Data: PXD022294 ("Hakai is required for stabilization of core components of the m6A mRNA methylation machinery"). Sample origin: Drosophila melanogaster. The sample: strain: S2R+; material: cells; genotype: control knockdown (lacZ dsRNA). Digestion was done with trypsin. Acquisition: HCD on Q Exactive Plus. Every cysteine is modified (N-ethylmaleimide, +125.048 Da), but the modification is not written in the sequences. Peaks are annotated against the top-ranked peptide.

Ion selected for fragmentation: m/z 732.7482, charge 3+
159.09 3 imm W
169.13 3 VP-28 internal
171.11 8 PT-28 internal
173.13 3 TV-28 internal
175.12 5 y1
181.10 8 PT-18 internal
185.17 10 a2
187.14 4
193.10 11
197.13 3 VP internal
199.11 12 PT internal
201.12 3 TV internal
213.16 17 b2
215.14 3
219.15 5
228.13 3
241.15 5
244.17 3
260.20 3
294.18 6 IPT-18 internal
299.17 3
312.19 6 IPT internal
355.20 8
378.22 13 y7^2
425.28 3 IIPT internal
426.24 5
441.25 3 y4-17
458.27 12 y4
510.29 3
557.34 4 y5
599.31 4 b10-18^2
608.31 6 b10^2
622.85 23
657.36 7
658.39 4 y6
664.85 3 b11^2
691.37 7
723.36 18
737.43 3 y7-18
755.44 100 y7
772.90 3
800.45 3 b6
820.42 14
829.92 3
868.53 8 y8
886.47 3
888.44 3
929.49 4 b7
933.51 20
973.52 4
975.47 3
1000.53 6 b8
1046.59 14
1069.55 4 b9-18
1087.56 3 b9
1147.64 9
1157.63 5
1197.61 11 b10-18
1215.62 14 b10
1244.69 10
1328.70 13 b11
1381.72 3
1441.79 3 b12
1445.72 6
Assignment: VIW[Trp->Kynurenin]FHLEASQIIPTVPVSR [0.85]
PTMs: oxidation to kynurenine on W3 | Elemental formula: C103H162N26O27 | Theoretical neutral mass: 2195.2103 Da | Share of listed intensity explained: 60% | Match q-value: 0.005 | Protein match: Nuclear pore complex protein Nup205 (Nup205, Q8IQV9) | Observed mass: 2195.223 Da | Order not shown by the fragments: V1-I2, W3-L6, P16-S18